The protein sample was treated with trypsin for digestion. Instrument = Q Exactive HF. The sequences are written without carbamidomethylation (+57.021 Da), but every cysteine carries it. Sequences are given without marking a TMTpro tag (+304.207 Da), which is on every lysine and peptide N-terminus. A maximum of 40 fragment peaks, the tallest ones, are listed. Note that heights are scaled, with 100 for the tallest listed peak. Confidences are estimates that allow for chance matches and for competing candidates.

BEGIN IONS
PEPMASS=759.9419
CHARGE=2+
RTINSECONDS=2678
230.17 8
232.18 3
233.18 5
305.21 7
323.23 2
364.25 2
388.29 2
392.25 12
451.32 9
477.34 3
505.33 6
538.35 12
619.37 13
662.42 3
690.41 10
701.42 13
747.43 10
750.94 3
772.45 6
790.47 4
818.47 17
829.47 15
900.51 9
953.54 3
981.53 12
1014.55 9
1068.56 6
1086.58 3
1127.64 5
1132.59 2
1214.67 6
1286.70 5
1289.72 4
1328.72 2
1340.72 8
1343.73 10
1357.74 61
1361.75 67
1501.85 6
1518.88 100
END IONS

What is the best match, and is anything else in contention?
SLNAGAYSK (0.99)

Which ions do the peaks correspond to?
* 305.21 = whole tag
* 364.25 = a1
* 392.25 = b1
* 451.32 = y1
* 477.34 = a2
* 505.33 = b2
* 538.35 = y2
* 619.37 = b3
* 662.42 = a4
* 690.41 = b4
* 701.42 = y3
* 747.43 = b5
* 750.94 = parent-H2O++
* 772.45 = y4
* 790.47 = a6
* 818.47 = b6
* 829.47 = y5
* 900.51 = y6
* 953.54 = a7
* 981.53 = b7
* 1014.55 = y7
* 1068.56 = b8
* 1127.64 = y8
* 1518.88 = parent

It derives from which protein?
Palmitoyl-protein thioesterase 1 (Ppt1, P45479), residues 166 to 174.

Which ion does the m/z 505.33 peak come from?
Assignment for m/z 505.33: b2, i.e. the first 2 residues (SL), charge 1+.

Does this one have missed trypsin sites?
No missed sites.

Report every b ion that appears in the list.
b1, b2, b3, b4, b5, b6, b7 and b8.